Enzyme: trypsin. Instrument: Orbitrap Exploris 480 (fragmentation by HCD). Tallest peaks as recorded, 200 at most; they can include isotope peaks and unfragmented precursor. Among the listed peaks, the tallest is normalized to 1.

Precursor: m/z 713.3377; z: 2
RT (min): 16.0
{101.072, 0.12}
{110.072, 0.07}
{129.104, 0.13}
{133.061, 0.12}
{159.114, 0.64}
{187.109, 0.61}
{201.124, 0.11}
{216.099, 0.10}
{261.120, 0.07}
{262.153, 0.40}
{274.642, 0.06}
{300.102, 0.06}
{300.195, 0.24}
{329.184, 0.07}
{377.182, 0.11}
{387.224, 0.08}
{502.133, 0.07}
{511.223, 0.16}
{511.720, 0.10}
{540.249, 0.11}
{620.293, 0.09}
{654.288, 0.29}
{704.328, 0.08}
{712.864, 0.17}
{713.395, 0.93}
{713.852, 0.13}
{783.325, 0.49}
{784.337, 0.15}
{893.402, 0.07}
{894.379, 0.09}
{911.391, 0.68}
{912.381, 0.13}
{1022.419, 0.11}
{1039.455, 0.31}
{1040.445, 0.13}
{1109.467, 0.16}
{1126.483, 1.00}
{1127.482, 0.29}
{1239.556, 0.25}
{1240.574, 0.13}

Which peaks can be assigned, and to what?
262.153 [y2] | 377.182 [y3] | 540.249 [y4] | 654.288 [y5] | 783.325 [y6] | 911.391 [y7] | 1039.455 [y8] | 1126.483 [y9] | 1239.556 [y10] | 620.293 [y10++] | 187.109 [b2] | 300.195 [b3] | 387.224 [b4] | 894.379 [y7-NH3] | 1022.419 [y8-NH3] | 511.223 [y8-H2O++] | 1109.467 [y9-NH3] | 159.114 [a2] | 704.328 [precursor-H2O++] | 201.124 [LS internal] | 216.099 [SQ internal] | 329.184 [LSQ internal] | 101.072 [immonium Q] | 1127.482 [y9 isotope]

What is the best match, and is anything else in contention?
SVLSQQENYDSR
Probability: 99%

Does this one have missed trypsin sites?
No.

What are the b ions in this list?
b2, b3 and b4.

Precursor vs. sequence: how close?
We calculate m/z 713.3339, so the error is +5.4 ppm.

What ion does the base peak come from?
You are looking at y9 at m/z 1126.483, which corresponds to the last 9 residues (SQQENYDSR), charge 1+.